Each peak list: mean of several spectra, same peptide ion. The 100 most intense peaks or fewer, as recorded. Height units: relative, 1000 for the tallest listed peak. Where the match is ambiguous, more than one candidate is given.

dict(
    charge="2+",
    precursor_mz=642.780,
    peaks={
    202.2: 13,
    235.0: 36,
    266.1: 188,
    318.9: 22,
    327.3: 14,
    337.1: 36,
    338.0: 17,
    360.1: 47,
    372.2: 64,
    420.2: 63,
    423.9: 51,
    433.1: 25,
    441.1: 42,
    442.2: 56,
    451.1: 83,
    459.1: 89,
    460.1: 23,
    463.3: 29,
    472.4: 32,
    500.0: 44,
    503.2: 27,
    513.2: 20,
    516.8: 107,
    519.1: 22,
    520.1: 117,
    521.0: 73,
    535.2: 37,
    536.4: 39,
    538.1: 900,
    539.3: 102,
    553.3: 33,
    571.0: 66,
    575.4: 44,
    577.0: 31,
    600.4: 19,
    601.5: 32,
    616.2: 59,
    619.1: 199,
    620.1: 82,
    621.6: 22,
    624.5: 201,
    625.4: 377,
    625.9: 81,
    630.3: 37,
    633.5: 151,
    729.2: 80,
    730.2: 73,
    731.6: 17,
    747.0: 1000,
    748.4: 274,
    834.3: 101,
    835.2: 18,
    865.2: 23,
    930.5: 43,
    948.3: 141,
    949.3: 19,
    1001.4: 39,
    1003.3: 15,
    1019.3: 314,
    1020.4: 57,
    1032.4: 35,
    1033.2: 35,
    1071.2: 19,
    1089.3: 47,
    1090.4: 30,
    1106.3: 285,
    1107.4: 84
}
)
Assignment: YAGQDIVSNASC[Carbamidomethyl] - firm, 99%
Monoisotopic mass: 1283.5452 Da
Explained intensity: 64%
Bond coverage: 8 of 11
Protein match: Glyceraldehyde-3-phosphate dehydrogenase A (gapA, P0A9B2)
Organism: Escherichia coli
Annotation: 235.0 = b2; 266.1 = y2; 318.9 = y3-H2O; 337.1 = y3; 420.2 = b4; 433.1 = y4-H2O; 451.1 = y4; 520.1 = y5-H2O; 535.2 = b5; 538.1 = y5; 619.1 = y6-H2O; 620.1 = y6-H2O iso1; 630.3 = b6-H2O; 633.5 = parent-H2O++; 729.2 = b7-H2O; 747.0 = b7; 834.3 = b8; 835.2 = b8 iso1; 865.2 = y8; 948.3 = b9; 949.3 = b9 iso1; 1001.4 = b10-H2O; 1019.3 = b10; 1020.4 = b10 iso1; 1032.4 = y10-H2O; 1089.3 = b11-NH3; 1090.4 = b11-NH3 iso1; 1106.3 = b11; 1107.4 = b11 iso1

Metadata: Species sampled: Escherichia coli. The technique used to fragment the peptides was CID. Expect fragment mass errors of up to 0.5 m/z.